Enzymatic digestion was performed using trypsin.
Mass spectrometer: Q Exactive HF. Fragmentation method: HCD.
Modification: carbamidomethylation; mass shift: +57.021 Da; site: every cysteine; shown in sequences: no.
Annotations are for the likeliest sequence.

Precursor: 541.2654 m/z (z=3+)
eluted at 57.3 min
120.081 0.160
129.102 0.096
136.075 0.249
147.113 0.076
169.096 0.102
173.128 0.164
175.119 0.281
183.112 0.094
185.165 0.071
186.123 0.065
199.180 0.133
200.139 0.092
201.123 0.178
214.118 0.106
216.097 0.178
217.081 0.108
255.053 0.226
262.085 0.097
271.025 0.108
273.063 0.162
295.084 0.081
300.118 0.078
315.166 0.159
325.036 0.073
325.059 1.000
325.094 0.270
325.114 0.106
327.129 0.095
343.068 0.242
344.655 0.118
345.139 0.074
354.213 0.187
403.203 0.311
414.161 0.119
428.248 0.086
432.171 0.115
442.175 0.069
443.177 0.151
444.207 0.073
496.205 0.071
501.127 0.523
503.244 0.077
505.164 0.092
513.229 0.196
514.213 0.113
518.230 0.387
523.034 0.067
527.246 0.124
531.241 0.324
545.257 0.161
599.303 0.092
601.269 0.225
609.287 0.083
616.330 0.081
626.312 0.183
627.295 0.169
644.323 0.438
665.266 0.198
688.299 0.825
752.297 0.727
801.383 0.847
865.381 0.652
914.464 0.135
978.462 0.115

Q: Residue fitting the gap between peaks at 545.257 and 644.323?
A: That is a gap of 99.066, so it matches valine (V) (residue mass 99.068).

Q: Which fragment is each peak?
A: 175.119 [y1+ +R]; 403.203 [y3+ +NN]; 518.230 [y4+ +D]; 665.266 [y5+ +M(+15.99)]; 752.297 [y6+ +S]; 865.381 [y7+ +L]; 978.462 [y8+ +I]; 201.123 [b2+ +IS]; 545.257 [b5+ +ETN]; 644.323 [b6+ +V]; 601.269 [y5-CH4SO+]; 688.299 [y6-CH4SO+]; 801.383 [y7-CH4SO+]; 914.464 [y8-CH4SO+]; 183.112 [b2-H2O+]; 527.246 [b5-H2O+]; 626.312 [b6-H2O+]; 627.295 [b6-NH3+]; 173.128 [a2+]; 616.330 [a6+]; 315.166 [int. TNV]; 327.129 [int. ETN-H2O]; 345.139 [int. ETN]; 428.248 [int. TNVI]; 432.171 [int. SETN]; 444.207 [int. ETNV]

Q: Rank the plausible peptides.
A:
1) ISETNVILSM(+15.99)DNNR (0.99)